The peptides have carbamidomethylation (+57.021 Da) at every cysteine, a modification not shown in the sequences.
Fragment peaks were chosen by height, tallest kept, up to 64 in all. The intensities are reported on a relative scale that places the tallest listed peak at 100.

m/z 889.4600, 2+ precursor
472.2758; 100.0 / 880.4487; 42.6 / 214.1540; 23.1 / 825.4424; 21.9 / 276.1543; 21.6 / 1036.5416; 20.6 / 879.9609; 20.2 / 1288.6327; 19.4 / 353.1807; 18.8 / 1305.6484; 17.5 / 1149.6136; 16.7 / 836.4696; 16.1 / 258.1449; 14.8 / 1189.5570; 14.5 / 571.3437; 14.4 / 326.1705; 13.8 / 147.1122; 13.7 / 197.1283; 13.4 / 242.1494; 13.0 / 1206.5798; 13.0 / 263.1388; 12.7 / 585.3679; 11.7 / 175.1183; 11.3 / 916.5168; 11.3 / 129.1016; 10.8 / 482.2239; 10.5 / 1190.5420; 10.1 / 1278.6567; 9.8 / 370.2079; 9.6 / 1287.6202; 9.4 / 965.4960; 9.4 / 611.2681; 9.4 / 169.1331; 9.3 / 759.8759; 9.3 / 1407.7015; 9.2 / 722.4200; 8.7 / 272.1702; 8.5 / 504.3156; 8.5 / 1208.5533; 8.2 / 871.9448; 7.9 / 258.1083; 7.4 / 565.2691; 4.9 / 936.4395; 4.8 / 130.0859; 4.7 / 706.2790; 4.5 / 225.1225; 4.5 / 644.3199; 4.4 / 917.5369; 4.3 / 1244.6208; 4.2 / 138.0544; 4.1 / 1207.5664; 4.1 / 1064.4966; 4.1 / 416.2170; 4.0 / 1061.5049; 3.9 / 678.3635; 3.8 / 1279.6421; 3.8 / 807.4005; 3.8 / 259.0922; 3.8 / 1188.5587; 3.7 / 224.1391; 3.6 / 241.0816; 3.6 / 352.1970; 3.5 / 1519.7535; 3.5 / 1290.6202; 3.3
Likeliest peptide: QLQEELAEHQVPVEK selected as M+1 (0.90)
PTMs: none; Calculated monoisotopic mass: 1775.9054 Da; Share of listed intensity explained: 77%; Protein's organism: Homo sapiens; Precursor neutral mass: 1776.905 Da (M+1 peak); Residues the ladder does not order: Q1-L2, H9-Q10, P12-V13
Peak labels: y1 = 147.1122 | y2 = 276.1543 | y4 = 472.2758 | y5 = 571.3437 | y7 = 836.4696 | y8 = 965.4960 | y9 = 1036.5416 | y10 = 1149.6136 | y11 = 1278.6567 | y12 = 1407.7015 | b2 = 242.1494 | b3 = 370.2079 | b10 = 1206.5798 | b11 = 1305.6484 | y1-H2O = 129.1016 | y1-NH3 = 130.0859 | y2-H2O = 258.1449 | y13-NH3 2+ = 759.8759 | b2-H2O = 224.1391 | b2-NH3 = 225.1225 | b3-H2O = 352.1970 | b3-NH3 = 353.1807 | b4-NH3 = 482.2239 | b5-NH3 = 611.2681 | b9-NH3 = 1061.5049 | b10-H2O = 1188.5587 | b10-NH3 = 1189.5570 | b11-H2O = 1287.6202 | b11-NH3 = 1288.6327 | b11-H2O 2+ = 644.3199 | b14-NH3 2+ = 807.4005 | a2 = 214.1540 | precursor-H2O 2+ = 879.9609 | precursor-NH3 2+ = 880.4487 | int. VP-CO = 169.1331 | int. VP = 197.1283 | int. EE-H2O = 241.0816 | int. QE = 258.1083 | int. EE = 259.0922 | int. PVE = 326.1705

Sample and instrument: This one is from Homo sapiens. Conditions of this sample: material: cultured cells; medium: RPMI 1640 with 10% fetal calf serum. Digested with trypsin. Dissociation method: HCD.